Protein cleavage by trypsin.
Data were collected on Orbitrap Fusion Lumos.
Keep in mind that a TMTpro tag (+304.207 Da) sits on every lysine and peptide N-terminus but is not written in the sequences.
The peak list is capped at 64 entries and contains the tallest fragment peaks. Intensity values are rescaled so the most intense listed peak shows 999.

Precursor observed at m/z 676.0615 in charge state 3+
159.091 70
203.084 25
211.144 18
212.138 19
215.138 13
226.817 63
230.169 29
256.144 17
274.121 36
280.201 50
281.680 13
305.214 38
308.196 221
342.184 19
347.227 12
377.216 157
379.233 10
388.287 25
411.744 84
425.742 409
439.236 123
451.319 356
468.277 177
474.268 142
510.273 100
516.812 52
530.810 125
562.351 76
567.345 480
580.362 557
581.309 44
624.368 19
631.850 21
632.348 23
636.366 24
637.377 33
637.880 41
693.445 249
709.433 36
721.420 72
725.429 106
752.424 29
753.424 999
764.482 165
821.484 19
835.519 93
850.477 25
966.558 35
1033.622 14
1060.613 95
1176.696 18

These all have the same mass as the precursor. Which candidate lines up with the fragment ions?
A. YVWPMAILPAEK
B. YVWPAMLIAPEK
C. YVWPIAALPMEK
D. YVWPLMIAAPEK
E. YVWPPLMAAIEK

E = YVWPPLMAAIEK.

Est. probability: 0.99
Identified fragments: 451.319: y1 +K, 580.362: y2 +E, 693.445: y3 +I, 347.227: y3(2+), 764.482: y4 +A, 835.519: y5 +A, 966.558: y6 +M, 1176.696: y8 +PL, 637.377: y9(2+) +P, 468.277: b1 +Y, 567.345: b2 +V, 753.424: b3 +W, 850.477: b4 +P, 1060.613: b6 +PL, 562.351: y2-H2O, 281.680: y2-H2O(2+), 725.429: a3, 203.084: int. MA, 211.144: int. PL, 274.121: int. MAA, 308.196: int. PPL, 342.184: int. PLM, 439.236: int. PPLM, 510.273: int. PPLMA, 581.309: int. PPLMAA, 159.091: imm. W, 305.214: cleaved tag, 637.880: y9(2+)+i